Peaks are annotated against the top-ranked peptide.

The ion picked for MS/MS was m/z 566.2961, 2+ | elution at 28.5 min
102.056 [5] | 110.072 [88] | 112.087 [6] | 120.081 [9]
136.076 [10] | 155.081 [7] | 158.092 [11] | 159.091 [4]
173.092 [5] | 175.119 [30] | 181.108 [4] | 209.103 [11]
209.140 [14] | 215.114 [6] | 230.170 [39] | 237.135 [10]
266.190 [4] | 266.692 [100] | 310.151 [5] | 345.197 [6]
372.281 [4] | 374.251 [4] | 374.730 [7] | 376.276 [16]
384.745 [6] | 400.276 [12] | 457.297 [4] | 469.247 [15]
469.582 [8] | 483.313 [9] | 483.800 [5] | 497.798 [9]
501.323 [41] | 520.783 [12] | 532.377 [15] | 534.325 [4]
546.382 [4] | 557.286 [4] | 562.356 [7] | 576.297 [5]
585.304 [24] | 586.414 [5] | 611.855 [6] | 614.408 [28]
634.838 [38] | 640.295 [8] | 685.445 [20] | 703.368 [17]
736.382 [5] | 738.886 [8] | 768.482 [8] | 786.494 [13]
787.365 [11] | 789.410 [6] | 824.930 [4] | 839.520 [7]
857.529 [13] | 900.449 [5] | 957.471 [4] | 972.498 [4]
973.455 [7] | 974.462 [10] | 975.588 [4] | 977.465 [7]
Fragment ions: 175.119 is y1 +R, 640.295 is b3 +[TMT6plex]-SC[Carbamidomethyl]Y, 787.365 is b4 +F, 900.449 is b5 +L, 957.471 is b6 +G, 158.092 is y1-NH3, 215.114 is y2-NH3, 557.286 is p-H2O^2+, 112.087 is immonium R-NH3, 120.081 is immonium F, 136.076 is immonium Y, 230.170 is cleaved tag
Plausible peptides: {"[TMT6plex]-SC[Carbamidomethyl]YFLGR": "high"}
PTMs: a TMT 6/10/11-plex tag on the N-terminus and carbamidomethylation on C2; Chemical formula: C48[13C]4H79N12[15N]O13S; Calculated mass: 1130.5746 Da; Error: +2.7 ppm; Matched intensity: 17%; Backbone bonds with an ion: 4 of 6
Probably mixed in: [TMT6plex]-GITIATAHVEYETDK[TMT6plex]R, 4+, precursor 566.32. Ions: 400.276 is b2, 501.323 is b3, 532.377 is y2, 614.408 is b4, 685.445 is b5, 786.494 is b6, 857.529 is b7

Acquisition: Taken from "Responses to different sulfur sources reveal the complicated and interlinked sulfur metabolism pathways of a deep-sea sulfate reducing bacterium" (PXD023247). This one is from Oceanidesulfovibrio marinus. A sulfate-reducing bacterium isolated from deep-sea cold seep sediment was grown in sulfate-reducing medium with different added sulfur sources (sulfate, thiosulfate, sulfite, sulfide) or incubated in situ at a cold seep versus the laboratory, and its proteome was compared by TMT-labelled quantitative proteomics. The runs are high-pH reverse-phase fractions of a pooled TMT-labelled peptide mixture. Sample details: run type: fraction series; strain: CS1; material: cells. Digestion enzyme: trypsin. Run on Q Exactive Plus, fragmented with HCD.